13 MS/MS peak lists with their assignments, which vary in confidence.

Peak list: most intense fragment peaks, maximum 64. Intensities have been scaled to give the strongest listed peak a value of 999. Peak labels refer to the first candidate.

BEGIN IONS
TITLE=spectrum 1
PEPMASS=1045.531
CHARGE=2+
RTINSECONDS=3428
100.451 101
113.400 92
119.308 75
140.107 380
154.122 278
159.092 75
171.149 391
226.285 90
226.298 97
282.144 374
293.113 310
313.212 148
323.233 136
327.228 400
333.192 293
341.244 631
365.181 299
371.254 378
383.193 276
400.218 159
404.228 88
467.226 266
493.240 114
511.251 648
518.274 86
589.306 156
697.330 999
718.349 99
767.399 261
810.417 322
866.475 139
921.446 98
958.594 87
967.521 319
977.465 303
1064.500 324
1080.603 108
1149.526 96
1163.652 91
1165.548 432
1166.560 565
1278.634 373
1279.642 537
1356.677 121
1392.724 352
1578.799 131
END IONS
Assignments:
ion	m/z
y7	767.399
y8 +V	866.475
y9 +T	967.521
y10 +L	1080.603
y12 +EM(ox)	1356.677
b2 +EY	293.113
Peptide: EYIVDLEM(ox)LTVSSIGTFR with an M+1 precursor, moderate

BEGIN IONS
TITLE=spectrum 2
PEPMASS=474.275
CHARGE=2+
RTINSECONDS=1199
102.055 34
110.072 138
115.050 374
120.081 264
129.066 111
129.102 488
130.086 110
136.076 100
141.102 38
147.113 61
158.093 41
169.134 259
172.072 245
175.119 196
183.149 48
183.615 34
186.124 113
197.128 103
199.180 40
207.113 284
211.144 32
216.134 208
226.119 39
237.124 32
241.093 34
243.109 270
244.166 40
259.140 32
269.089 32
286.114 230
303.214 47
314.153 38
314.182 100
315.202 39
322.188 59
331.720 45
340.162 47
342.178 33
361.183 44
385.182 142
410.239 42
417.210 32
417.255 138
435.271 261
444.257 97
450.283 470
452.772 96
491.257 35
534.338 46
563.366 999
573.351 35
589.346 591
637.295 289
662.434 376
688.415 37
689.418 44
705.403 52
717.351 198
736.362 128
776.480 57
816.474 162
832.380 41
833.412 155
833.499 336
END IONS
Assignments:
ion	m/z
y1 +K	147.113
y2 +R	303.214
y3 +F	450.283
y4 +I	563.366
y5 +V	662.434
y5^2+	331.720
y6 +N	776.480
y7 +G	833.499
y7^2+	417.255
b1 +(carb)-A	115.050
b2 +G	172.072
b3 +N	286.114
b4 +V	385.182
y1-H2O	129.102
y1-NH3	130.086
y7-NH3	816.474
b3-NH3	269.089
imm F	120.081
Peptide: (carb)-AGNVIFRK, strong

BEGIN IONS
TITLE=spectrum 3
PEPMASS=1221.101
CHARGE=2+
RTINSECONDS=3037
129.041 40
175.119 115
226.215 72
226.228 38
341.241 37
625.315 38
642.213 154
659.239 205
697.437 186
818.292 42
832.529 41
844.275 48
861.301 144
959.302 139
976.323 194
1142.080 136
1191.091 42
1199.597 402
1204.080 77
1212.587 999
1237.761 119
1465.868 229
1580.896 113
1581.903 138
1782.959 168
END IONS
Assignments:
ion	m/z
y1 +R	175.119
y7	697.437
y12	1237.761
y14 +VE	1465.868
y15 +D	1580.896
y17 +SD	1782.959
y21^2+	1142.080
b5	659.239
b7 +SD	861.301
b8 +D	976.323
b5-NH3	642.213
b7-NH3	844.275
b8-NH3	959.302
precursor-NH3^2+	1212.587
y15 isotope	1581.903
Peptide: (carb)-DRDNDSDDVESNLLLPAGIALR, weak

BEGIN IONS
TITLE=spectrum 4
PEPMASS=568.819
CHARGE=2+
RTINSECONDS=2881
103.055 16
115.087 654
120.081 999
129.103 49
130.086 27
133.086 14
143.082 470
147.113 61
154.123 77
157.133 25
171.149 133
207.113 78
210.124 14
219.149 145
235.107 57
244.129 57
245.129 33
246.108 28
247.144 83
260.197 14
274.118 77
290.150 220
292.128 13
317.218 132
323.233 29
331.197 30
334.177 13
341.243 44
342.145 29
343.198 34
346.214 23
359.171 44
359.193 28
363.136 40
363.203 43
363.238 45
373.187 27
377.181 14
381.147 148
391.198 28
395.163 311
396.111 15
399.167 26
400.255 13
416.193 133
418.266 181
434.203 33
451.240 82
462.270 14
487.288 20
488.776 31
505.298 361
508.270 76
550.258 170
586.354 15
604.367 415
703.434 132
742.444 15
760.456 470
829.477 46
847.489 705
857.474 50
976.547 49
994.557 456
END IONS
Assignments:
ion	m/z
y1 +K	147.113
y2 +L	260.197
y3 +G	317.218
y4 +T	418.266
y5 +S	505.298
y6 +V	604.367
y7 +V	703.434
y8 +G	760.456
y9 +S	847.489
y10 +F	994.557
b1 +(carb)-V	143.082
b2 +F	290.150
b3 +S	377.181
b4 +G	434.203
y1-H2O	129.103
y1-NH3	130.086
y4-H2O	400.255
y5-H2O	487.288
y6-H2O	586.354
y8-H2O	742.444
y9-H2O	829.477
y10-H2O	976.547
y10-H2O^2+	488.776
b3-H2O	359.171
b4-H2O	416.193
a1	115.087
int FS-CO	207.113
int FS	235.107
int SGV	244.129
int STG	246.108
int FSG-H2O	274.118
int FSG	292.128
int SGVV	343.198
int STGL	359.193
int FSGV	391.198
imm F	120.081
Peptide: (carb)-VFSGVVSTGLK, strong

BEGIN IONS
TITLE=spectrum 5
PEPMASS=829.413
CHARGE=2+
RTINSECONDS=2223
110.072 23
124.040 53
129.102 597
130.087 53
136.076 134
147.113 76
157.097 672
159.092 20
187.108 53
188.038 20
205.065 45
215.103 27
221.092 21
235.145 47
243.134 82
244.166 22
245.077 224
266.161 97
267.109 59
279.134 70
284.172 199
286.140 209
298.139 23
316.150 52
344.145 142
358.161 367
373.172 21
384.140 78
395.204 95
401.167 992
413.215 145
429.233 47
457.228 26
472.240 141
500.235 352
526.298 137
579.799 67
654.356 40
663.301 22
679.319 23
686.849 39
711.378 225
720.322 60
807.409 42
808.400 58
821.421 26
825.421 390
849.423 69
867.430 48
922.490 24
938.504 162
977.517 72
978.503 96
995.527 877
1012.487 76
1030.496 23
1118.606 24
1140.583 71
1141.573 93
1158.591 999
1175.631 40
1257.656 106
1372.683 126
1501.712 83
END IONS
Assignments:
ion	m/z
y1 +K	147.113
y2 +H	284.172
y3 +E	413.215
y4 +I	526.298
y5 +Q	654.356
y6 +G	711.378
y7 +N	825.421
y8 +L	938.504
y9 +G	995.527
y10 +Y	1158.591
y10^2+	579.799
y11 +V	1257.656
y12 +D	1372.683
y12^2+	686.849
b1 +(carb)-I	157.097
b2 +E	286.140
b3 +D	401.167
b4 +V	500.235
b5 +Y	663.301
b6 +G	720.322
y1-NH3	130.087
y2-H2O	266.161
y3-H2O	395.204
y7-H2O	807.409
y7-NH3	808.400
y9-H2O	977.517
y9-NH3	978.503
y10-H2O	1140.583
y10-NH3	1141.573
a1	129.102
a3	373.172
a4	472.240
int DV-CO	187.108
int DV	215.103
int YG	221.092
int IE	243.134
int ED	245.077
int EH	267.109
int EDV	344.145
imm H	110.072
imm Y	136.076
Peptide: (carb)-IEDVYGLNGQIEHK, strong

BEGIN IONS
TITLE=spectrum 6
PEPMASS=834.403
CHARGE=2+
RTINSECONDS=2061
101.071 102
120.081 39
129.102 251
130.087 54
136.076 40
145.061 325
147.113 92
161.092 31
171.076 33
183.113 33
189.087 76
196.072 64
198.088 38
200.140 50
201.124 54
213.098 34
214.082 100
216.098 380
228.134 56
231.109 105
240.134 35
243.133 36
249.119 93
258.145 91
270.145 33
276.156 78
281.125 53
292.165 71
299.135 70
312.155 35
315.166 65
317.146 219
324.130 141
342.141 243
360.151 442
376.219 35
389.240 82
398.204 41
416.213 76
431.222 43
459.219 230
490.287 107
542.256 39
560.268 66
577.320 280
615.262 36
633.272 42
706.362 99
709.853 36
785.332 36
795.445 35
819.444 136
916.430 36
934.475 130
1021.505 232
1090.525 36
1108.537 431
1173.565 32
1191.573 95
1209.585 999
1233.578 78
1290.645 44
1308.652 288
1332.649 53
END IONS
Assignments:
ion	m/z
y1 +K	147.113
y2 +E	276.156
y3 +L	389.240
y4 +T	490.287
y5 +S	577.320
y6 +E	706.362
y7 +L	819.444
y8 +D	934.475
y9 +S	1021.505
y10 +S	1108.537
y11 +T	1209.585
y12 +V	1308.652
b1 +(carb)-T	145.061
b3 +SQ	360.151
b4 +V	459.219
b5 +T	560.268
y1-H2O	129.102
y1-NH3	130.087
y2-H2O	258.145
y10-H2O	1090.525
y11-H2O	1191.573
y12-H2O	1290.645
y13-H2O^2+	709.853
b2-H2O	214.082
b3-H2O	342.141
b5-H2O	542.256
a4	431.222
int TS-CO	161.092
int TS-H2O	171.076
int VT-H2O	183.113
int TS	189.087
int SQ-H2O	198.088
int QV-CO	200.140
int VT	201.124
int SQ	216.098
int QV	228.134
int LE	243.133
int SQV	315.166
int SQVT	416.213
imm Q	101.071
Peptide: (carb)-TSQVTSSDLESTLEK, strong

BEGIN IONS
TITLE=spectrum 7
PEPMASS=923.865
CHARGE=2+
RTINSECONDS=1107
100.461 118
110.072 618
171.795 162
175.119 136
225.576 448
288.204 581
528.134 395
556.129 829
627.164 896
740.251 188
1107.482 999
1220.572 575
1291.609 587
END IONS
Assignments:
ion	m/z
y1 +R	175.119
y2 +I	288.204
y10	1107.482
y11 +L	1220.572
y12 +A	1291.609
b4	556.129
b5 +A	627.164
b6 +L	740.251
a4	528.134
imm H	110.072
Peptide: C(pyrocam)DC(cam)HALGSTNGQC(cam)DIR, weak

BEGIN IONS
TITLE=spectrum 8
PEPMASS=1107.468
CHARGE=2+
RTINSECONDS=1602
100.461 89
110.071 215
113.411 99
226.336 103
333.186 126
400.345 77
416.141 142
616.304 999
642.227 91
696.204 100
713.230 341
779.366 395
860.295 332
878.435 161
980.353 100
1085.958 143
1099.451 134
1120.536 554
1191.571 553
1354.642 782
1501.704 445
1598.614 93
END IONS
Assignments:
ion	m/z
y3 +ASR	333.186
y6 +PGE	616.304
y7 +Y	779.366
y8 +V	878.435
y11 +GGQ	1120.536
y12 +A	1191.571
y13 +Y	1354.642
y14 +F	1501.704
b3 +(carb)-ENE	416.141
b5 +C(cam)H	713.230
b6 +F	860.295
b5-NH3	696.204
imm H	110.071
Peptide: (carb)-ENEC(cam)HFYAGGQVYPGEASR, strong

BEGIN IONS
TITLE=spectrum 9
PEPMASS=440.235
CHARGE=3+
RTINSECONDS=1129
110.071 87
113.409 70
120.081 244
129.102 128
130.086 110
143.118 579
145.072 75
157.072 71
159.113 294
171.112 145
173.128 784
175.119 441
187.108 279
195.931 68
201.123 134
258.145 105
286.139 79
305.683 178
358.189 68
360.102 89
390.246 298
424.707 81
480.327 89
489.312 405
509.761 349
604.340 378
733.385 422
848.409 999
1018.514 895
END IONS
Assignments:
ion	m/z
y1 +R	175.119
y3 +SK	390.246
y4 +V	489.312
y5 +D	604.340
y6 +E	733.385
y7 +D	848.409
y7^2+	424.707
y9 +GL	1018.514
y9^2+	509.761
b2 +VS	187.108
y6-H2O^2+	358.189
a2	159.113
int LG-CO	143.118
int LG	171.112
int SL-CO	173.128
int SL	201.123
int SLG	258.145
int GLD	286.139
int DED	360.102
Peptide: VSLGLDEDVSKR with an M+1 precursor, strong

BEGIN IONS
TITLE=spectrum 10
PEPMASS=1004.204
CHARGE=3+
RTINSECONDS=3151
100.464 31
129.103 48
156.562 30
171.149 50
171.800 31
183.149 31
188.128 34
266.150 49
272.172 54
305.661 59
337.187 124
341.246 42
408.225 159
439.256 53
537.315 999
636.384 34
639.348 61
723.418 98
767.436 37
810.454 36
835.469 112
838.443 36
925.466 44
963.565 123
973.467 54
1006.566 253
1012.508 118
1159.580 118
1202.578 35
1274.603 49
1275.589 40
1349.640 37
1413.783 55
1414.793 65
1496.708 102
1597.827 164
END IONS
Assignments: none made
Peptide: none found

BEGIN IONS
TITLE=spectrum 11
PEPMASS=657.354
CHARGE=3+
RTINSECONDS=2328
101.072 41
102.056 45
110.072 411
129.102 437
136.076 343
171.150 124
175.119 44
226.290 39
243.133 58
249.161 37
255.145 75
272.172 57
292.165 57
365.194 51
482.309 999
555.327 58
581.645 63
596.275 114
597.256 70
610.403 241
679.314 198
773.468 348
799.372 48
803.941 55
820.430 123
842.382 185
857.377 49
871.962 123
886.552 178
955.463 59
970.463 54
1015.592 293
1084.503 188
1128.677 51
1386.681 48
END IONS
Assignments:
ion	m/z
y1 +R	175.119
y2 +P	272.172
y4 +PL	482.309
y5 +K	610.403
y6 +Y	773.468
y7 +L	886.552
y8 +E	1015.592
y9 +L	1128.677
y14^2+	871.962
y14^3+	581.645
b3 +(carb)-ALH	365.194
b6 +GEQ	679.314
b7 +Y	842.382
b8 +L	955.463
b9 +E	1084.503
y2-NH3	255.145
int LE	243.133
int YK	292.165
imm Q	101.072
imm E	102.056
imm H	110.072
imm Y	136.076
Peptide: (carb)-ALHGEQYLELYKPLPR, strong

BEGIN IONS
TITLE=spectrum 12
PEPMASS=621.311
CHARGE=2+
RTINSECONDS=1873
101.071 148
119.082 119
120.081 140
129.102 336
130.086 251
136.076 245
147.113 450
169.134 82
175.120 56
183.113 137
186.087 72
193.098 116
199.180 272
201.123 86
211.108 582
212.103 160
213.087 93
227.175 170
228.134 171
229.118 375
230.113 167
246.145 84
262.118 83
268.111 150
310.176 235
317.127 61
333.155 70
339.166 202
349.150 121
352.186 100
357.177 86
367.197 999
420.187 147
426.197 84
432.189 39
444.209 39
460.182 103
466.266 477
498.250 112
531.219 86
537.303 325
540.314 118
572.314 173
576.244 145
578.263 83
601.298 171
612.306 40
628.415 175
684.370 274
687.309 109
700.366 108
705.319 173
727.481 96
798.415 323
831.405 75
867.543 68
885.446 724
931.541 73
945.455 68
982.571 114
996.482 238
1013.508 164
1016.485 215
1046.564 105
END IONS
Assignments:
ion	m/z
y1 +K	147.113
y2 +Y	310.176
y3 +G	367.197
y4 +V	466.266
y5 +A	537.303
y6 +F	684.370
y7 +N	798.415
y8 +S	885.446
y9 +Q	1013.508
b2 +(fo)-VT	229.118
b3 +Q	357.177
b4 +S	444.209
b6 +NF	705.319
y1-H2O	129.102
y1-NH3	130.086
y9-NH3	996.482
y9-H2O^2+	498.250
b2-H2O	211.108
b3-H2O	339.166
b4-H2O	426.197
b6-H2O	687.309
a2	201.123
precursor-H2O^2+	612.306
int TQ-H2O	212.103
int AVG	228.134
int TQ	230.113
int NF	262.118
int NFA	333.155
int SNF	349.150
int SNFA	420.187
imm Q	101.071
imm F	120.081
imm Y	136.076
Peptide: (fo)-VTQSNFAVGYK, strong

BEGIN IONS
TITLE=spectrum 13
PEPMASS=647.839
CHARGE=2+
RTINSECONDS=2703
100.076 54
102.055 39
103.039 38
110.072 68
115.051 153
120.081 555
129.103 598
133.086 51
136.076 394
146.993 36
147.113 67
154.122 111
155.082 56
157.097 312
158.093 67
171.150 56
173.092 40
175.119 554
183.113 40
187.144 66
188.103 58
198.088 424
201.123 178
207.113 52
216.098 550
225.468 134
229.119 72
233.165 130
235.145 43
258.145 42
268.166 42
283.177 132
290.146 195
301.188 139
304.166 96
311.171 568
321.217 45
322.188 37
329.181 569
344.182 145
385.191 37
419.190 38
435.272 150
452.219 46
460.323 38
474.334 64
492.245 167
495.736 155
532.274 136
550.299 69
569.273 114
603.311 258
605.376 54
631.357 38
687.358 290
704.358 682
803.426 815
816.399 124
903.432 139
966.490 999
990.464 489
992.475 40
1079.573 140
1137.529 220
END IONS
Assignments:
ion	m/z
y1 +R	175.119
y2 +D	290.146
y3 +E	419.190
y4 +I	532.274
y5 +A	603.311
y6 +T	704.358
y7 +V	803.426
y8 +Y	966.490
y9 +L	1079.573
b1 +(carb)-A	115.051
b2 +T	216.098
b3 +L	329.181
b4 +Y	492.245
y1-NH3	158.093
b2-H2O	198.088
b3-H2O	311.171
a2	188.103
a3	301.188
int TA-H2O	155.082
int TA	173.092
int VT-H2O	183.113
int VT	201.123
imm E	102.055
imm Y	136.076
Peptide: (carb)-ATLYVTAIEDR, strong

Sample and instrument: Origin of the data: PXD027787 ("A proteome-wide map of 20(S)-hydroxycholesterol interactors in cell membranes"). Species of origin: Mus musculus. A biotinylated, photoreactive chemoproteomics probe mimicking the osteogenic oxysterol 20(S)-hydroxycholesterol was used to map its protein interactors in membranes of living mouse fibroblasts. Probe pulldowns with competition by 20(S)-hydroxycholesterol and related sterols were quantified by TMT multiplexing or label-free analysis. The sample: strain: NIH3T3; material: cell lysate; extract: biotinylated 20(S)-hydroxycholesterol probe pulldown. Cleavage enzyme: trypsin. MS/MS fragmentation: HCD.